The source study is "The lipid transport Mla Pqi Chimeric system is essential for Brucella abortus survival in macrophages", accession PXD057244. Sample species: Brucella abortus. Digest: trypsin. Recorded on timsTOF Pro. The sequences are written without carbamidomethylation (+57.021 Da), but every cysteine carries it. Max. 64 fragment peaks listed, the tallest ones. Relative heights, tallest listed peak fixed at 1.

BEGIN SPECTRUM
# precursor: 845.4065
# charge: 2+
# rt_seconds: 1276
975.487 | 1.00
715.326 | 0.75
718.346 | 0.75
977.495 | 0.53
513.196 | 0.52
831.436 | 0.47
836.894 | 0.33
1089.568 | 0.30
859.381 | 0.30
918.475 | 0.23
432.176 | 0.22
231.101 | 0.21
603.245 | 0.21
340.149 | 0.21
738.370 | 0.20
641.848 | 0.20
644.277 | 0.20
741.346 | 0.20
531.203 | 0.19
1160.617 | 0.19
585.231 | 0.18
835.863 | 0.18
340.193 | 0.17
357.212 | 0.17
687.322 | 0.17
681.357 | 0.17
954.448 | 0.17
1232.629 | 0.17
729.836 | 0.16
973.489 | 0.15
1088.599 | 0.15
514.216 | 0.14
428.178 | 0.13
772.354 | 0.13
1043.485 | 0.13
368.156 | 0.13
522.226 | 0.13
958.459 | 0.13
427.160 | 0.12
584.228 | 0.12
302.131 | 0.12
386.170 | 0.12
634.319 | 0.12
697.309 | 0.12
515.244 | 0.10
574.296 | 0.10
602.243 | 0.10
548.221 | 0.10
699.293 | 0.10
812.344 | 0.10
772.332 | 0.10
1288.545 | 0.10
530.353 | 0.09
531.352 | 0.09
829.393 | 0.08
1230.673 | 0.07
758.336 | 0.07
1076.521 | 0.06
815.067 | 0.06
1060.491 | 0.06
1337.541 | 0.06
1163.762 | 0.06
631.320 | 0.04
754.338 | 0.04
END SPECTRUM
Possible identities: {"TDGGEAAIGSLSGGNQQK": "good, 90%"}
Formula: C67H112N22O29
Calculated mass: 1688.7966 Da
Precursor mass error: +1.1 ppm
Intensity explained: 45%
Bonds covered: 8 of 17
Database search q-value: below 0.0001
Taxon: Brucella abortus
Order taken from the database: T1-A6, G14-K18
Explained peaks: 513.196 is b6-H2O, 531.203 is b6, 574.296 is y5, 584.228 is b7-H2O, 602.243 is b7, 631.320 is y6, 697.309 is b8-H2O, 715.326 is b8, 718.346 is y7, 754.338 is b9-H2O, 772.354 is b9, 831.436 is y8, 836.894 is p-NH3^2+, 859.381 is b10, 918.475 is y9, 954.448 is b11-H2O, 958.459 is y10-NH3, 975.487 is y10